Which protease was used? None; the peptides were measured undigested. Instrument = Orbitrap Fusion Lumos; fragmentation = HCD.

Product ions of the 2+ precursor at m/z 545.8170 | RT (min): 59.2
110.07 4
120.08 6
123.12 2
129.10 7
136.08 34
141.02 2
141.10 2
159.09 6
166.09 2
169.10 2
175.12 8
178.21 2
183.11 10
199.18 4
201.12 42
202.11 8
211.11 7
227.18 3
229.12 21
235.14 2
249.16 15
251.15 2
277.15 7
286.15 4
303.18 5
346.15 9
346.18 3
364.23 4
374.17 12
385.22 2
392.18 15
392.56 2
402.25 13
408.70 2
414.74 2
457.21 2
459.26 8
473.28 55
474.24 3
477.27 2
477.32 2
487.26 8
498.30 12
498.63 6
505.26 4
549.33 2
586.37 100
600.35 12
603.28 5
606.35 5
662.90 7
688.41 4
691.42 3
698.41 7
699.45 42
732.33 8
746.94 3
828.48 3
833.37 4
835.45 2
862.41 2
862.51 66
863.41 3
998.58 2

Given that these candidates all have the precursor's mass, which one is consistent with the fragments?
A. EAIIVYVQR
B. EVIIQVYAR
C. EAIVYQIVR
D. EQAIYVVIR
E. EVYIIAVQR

Candidate E, EVYIIAVQR. b and y ion matches: 3 for A, 3 for B, 1 for C, 1 for D and 10 for E.

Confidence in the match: firm
Ion assignments: y(1) = 175.12 | y(2) = 303.18 | y(3) = 402.25 | y(4) = 473.28 | y(5) = 586.37 | y(6) = 699.45 | y(7) = 862.51 | b(2) = 229.12 | b(3) = 392.18 | b(4) = 505.26 | y(2)-NH3 = 286.15 | y(3)-NH3 = 385.22 | b(2)-H2O = 211.11 | b(3)-H2O = 374.17 | b(4)-H2O = 487.26 | a(2) = 201.12 | a(4) = 477.27 | internal II-CO = 199.18 | internal II = 227.18 | internal YI-CO = 249.16 | internal YI = 277.15 | Imm-Y = 136.08